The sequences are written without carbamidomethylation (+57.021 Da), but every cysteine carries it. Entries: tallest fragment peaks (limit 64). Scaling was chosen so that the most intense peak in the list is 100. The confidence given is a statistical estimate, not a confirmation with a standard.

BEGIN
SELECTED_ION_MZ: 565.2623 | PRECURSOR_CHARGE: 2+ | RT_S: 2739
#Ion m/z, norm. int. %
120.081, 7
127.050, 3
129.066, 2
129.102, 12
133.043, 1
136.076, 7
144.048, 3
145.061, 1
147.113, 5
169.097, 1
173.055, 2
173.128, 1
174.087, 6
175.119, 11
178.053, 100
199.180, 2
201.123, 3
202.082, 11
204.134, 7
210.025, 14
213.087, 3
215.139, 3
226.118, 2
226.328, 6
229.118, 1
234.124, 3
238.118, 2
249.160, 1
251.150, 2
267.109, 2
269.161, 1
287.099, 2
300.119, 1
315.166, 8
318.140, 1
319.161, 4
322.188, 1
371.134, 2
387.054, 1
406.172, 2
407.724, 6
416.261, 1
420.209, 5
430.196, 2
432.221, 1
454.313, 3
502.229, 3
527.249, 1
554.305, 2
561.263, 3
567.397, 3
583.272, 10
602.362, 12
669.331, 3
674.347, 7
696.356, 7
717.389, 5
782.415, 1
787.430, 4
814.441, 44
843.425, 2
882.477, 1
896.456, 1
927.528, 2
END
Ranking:
* GDNFLYTN[Deamidated]GK 0.98
Chemical formula: C50H72N12O18
Monoisotopic mass: 1128.5088 Da
Matched intensity: 19%
Backbone bonds with an ion: 8 of 9
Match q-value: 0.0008
Protein match: WD repeat-containing protein 1 (Wdr1, Q5RKI0)
Protein's organism: Rattus norvegicus
Precursor neutral mass: 1128.510 Da
Order not fixed by the main ion series: G1-D2
Annotation: y1 = 147.11, y2 = 204.13, y3 = 319.16, y4 = 420.21, y5 = 583.27, y6 = 696.36, y7 = 843.43, b2 = 173.06, b3 = 287.10, y1-H2O = 129.10, a2 = 145.06, immonium F = 120.08, immonium Y = 136.08

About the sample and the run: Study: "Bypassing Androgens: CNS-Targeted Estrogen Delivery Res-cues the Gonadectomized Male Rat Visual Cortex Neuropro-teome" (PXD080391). The sample was sourced from Rattus norvegicus. Experimental condition: strain: Brown Norway; material: visual cortex; treatment: orchiectomy. Digested with trypsin. Which instrument? Orbitrap Exploris 480.